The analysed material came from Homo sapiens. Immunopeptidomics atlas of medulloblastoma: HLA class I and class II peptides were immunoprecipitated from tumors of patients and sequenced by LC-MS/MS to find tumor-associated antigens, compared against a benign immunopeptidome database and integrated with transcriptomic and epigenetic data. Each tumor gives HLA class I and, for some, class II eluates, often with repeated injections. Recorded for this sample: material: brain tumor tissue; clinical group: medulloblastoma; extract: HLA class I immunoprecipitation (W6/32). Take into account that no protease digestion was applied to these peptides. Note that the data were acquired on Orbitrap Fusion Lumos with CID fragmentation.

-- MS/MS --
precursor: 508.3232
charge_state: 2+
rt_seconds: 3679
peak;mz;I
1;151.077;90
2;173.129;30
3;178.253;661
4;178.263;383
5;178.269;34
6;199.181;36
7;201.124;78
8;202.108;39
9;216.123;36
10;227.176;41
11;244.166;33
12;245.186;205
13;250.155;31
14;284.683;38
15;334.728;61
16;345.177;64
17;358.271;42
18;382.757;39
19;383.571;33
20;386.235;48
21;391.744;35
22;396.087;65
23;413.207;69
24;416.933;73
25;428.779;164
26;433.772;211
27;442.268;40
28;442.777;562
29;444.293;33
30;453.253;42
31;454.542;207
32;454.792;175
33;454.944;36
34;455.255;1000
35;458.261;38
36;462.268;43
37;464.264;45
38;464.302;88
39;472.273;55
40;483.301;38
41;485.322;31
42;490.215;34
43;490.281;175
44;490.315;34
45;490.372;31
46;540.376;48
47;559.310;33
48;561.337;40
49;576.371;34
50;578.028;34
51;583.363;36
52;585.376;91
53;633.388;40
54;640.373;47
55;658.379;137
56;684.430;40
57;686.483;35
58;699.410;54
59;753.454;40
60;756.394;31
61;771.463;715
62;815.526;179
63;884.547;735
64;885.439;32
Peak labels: 245.186: y2 +LL, 358.271: y3 +L, 686.483: y6 +KTV, 815.526: y7 +E, 201.124: b2 +LS, 458.261: b4 +EK, 559.310: b5 +T, 658.379: b6 +V, 771.463: b7 +L, 386.235: b7^2, 884.547: b8 +L, 442.777: b8^2, 227.176: y2-18, 540.376: y5-18, 640.373: b6-18, 753.454: b7-18, 433.772: b8-18^2, 173.129: a2, 345.177: int(SEK)
Top hit: LSEKTVLLL (prob. 99%)
PTMs: none; Monoisotopic mass: 1014.6325 Da; Bonds covered: 7 of 8; From protein: CD59 glycoprotein (CD59, P13987); Position in protein: 107-115; Organism: Homo sapiens; Neutral mass: 1014.632 Da; Order not shown by the fragments: L1-S2